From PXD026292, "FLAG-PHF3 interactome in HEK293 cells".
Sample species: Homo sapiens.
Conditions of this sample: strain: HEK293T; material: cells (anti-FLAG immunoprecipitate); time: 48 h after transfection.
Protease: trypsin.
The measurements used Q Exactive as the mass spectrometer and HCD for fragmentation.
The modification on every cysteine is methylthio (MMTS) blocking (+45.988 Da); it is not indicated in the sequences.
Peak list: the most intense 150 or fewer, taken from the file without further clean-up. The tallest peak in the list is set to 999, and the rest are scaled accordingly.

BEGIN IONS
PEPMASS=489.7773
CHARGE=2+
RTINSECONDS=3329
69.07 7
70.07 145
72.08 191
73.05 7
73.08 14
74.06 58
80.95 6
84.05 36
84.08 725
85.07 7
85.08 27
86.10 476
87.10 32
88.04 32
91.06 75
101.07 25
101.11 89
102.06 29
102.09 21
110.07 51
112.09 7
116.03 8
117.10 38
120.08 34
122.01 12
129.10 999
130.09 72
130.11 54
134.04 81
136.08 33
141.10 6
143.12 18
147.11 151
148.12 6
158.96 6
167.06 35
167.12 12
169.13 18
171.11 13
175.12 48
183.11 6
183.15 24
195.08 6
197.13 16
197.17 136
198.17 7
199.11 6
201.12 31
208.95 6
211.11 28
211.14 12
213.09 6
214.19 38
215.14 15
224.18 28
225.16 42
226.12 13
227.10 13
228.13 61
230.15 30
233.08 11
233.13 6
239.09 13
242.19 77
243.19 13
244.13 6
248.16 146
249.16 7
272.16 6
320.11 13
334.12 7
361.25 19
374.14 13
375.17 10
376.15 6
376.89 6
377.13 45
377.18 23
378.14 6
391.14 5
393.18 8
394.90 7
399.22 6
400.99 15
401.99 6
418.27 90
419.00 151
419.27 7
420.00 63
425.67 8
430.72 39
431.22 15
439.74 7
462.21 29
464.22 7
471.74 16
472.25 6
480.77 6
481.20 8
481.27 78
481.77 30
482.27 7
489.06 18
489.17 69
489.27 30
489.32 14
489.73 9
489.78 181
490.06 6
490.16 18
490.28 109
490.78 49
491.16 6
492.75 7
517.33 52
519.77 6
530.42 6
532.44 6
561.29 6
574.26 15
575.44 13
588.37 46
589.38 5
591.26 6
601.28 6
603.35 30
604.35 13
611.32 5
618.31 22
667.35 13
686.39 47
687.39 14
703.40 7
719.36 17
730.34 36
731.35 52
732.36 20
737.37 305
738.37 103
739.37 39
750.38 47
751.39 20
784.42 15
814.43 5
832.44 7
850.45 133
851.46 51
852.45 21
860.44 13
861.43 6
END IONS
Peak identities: 72.08: Imm-V; 73.08: Imm-V+i; 74.06: Imm-T; 84.08: Imm-K-NH3; 85.08: Imm-K-NH3+i; 86.10: Imm-L/I; 87.10: Imm-L/I+i; 101.11: a1; 129.10: y1-H2O; 130.09: y1-NH3; 130.11: y1-H2O+i; 147.11: y1; 148.12: y1+i; 201.12: y4-NH3^2; 214.19: a2; 224.18: b2-H2O; 225.16: b2-NH3; 228.13: internal AVG; 230.15: y2-H2O; 242.19: b2; 243.19: b2+i; 248.16: y2; 249.16: y2+i; 272.16: internal GIT; 320.11: internal CAV; 334.12: internal ICA; 361.25: y3; 377.13: internal CAVG; 378.14: internal CAVG+i; 418.27: y4; 419.27: y4+i; 480.77: p-H2O^2; 481.27: p-NH3^2; 481.77: p-NH3^2+i; 482.27: p-NH3^2+2i; 489.78: p^2; 490.28: p^2+i; 490.78: p^2+2i; 517.33: y5; 561.29: b5; 588.37: y6; 601.28: b6-NH3; 618.31: b6; 719.36: y7-H2O; 737.37: y7; 738.37: y7+i; 814.43: b8-H2O; 832.44: b8; 850.45: y8; 851.46: y8+i; 852.45: y8+2i
Top hit: KICAVGITK, probability 99%
Mods: only the fixed ones | Matched intensity: 68% | Backbone bonds with an ion: 8 of 8 | From protein: Exportin-2 (CSE1L, P55060) | Taxon: Homo sapiens | Neutral mass: 977.540 Da | Residues the ladder does not order: none